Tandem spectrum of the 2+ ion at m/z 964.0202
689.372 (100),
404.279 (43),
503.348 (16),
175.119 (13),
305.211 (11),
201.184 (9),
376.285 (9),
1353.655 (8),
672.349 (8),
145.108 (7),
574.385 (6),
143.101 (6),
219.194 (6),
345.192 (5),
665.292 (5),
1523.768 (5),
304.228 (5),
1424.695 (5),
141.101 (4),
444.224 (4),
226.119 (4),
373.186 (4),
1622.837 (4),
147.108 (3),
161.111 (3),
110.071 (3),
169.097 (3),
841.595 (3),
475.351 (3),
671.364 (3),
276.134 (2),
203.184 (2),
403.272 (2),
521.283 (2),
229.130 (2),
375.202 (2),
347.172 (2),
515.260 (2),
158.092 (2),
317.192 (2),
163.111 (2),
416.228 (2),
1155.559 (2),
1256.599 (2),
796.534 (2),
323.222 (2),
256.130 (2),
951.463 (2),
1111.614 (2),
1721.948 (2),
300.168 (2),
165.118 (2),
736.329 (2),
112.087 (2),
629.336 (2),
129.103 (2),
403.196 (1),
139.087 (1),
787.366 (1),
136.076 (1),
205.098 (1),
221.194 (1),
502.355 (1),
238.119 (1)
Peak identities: 175.119 is y1, 317.192 is y3, 521.283 is y5, 689.372 is y7, 951.463 is y9, 1155.559 is y11, 1256.599 is y12, 1353.655 is y13, 1424.695 is y14, 1523.768 is y15, 404.279 is b1, 503.348 is b2, 574.385 is b3, 158.092 is y1-NH3, 229.130 is y2-NH3, 300.168 is y3-NH3, 672.349 is y7-NH3, 787.366 is y8-NH3, 376.285 is a1, 475.351 is a2, 141.101 is int. AP-CO, 169.097 is int. AP, 205.098 is int. GF, 226.119 is int. PAG, 238.119 is int. PTG-H2O, 256.130 is int. PTG, 276.134 is int. AGF, 347.172 is int. AGFA, 373.186 is int. PAGF, 403.196 is int. PTGF, 444.224 is int. PAGFA, 515.260 is int. PAGFAA, 665.292 is int. PTGFFD, 112.087 is imm R-NH3, 305.211 is cleaved tag
Match: [iTRAQ8plex]-VVAPTGFFDPAGFAAR
Chance of being right: 99%
Modified residues: an iTRAQ 8-plex tag on the N-terminus
Formula: C84[13C]7H135N22[15N]O23
Calculated monoisotopic mass: 1926.0306 Da
Cleavages seen: 10 of 15
Organism: Phaeodactylum tricornutum

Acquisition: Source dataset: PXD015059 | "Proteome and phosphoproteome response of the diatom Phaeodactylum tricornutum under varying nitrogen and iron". Organism: Phaeodactylum tricornutum. The sample: material: cells. Enzyme used for proteolysis: trypsin. Instrument: LTQ Orbitrap Velos.